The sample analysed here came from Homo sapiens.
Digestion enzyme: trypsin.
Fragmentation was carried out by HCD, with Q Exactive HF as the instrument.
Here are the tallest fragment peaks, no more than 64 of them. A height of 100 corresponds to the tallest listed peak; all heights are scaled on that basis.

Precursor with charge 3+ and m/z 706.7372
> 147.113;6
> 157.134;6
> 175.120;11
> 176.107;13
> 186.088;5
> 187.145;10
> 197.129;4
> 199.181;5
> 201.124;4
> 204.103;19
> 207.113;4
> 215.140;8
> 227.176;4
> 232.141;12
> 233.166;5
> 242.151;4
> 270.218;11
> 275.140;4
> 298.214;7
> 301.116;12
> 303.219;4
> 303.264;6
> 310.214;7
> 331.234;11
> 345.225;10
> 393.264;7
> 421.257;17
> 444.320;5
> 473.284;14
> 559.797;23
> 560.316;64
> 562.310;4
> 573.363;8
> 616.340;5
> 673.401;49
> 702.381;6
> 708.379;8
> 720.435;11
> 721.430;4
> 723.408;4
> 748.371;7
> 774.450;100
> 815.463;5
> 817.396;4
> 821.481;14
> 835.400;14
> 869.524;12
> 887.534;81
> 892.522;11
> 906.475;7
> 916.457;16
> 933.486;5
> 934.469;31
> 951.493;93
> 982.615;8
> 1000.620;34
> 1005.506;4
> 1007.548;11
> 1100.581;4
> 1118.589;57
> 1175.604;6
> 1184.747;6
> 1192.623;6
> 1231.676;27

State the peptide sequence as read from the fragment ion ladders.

The precursor at m/z 706.7372, charge 3+, has a neutral mass of 2117.190 Da.

For the y series, read from the C-terminus and start from water plus a proton (19.018):
y1 175.120: +156.102 = R
y2 232.141: +57.021 = G
y3 345.225: +113.084 = L/I
y4 473.284: +128.059 = Q
y5 560.316: +87.032 = S
y6 673.401: +113.085 = L/I
y7 774.450: +101.049 = T
y8 887.534: +113.084 = L/I
y9 1000.620: +113.086 = L/I
y(n) 1184.747: +184.127 = maybe A + L/I; order not shown
Step from the final y ion to the whole peptide (MH+): 933.45 = residues not identified by this step

b ions: N-terminus first, starting mass one proton (1.007):
b(n) 421.257: +420.250 = residues not identified by this step
b(n) 748.371: +327.114 = residues not identified by this step
b(n) 835.400: +87.029 = S
b(n) 934.469: +99.069 = V
b(n) 1118.589: +184.120 = maybe A + L/I; order not shown
b(n) 1231.676: +113.087 = L/I

Together the steps give [420.250 Da][327.114 Da]SV[184.120 Da]LLTLSQLGR, with each open stretch written as its mass. L = Leu or Ile.

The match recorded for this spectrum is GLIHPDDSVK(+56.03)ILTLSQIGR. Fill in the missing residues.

420.250 Da is GLIH, whose residues add up to 420.249.
327.114 Da is PDD, whose residues add up to 327.107.
184.120 Da is K(+56.03), whose residues add up to 184.121.
Calculated mass 2117.184 Da; observed 2117.190 Da.

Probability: 0.90
Identified fragments:
774.450  y7
887.534  y8
560.316  y5
1118.589  b10
673.401  y6
1000.620  y9
934.469  b9
1231.676  b11
559.797  b10++
421.257  b4
916.457  b9-H2O
835.400  b8
473.284  y4
232.141  y2
869.524  y8-H2O
270.218  internal K(+56.03)I-CO
175.120  y1
345.225  y3
187.145  internal LT-CO
982.615  y9-H2O
215.140  internal LT
748.371  b7
298.214  internal K(+56.03)I
393.264  a4
906.475  a9
1184.747  y10
616.340  b11++
199.181  internal LI-CO
242.151  internal QI
197.129  internal LT-H2O
1100.581  b10-H2O
201.124  internal LS
227.176  internal LI
723.408  b13++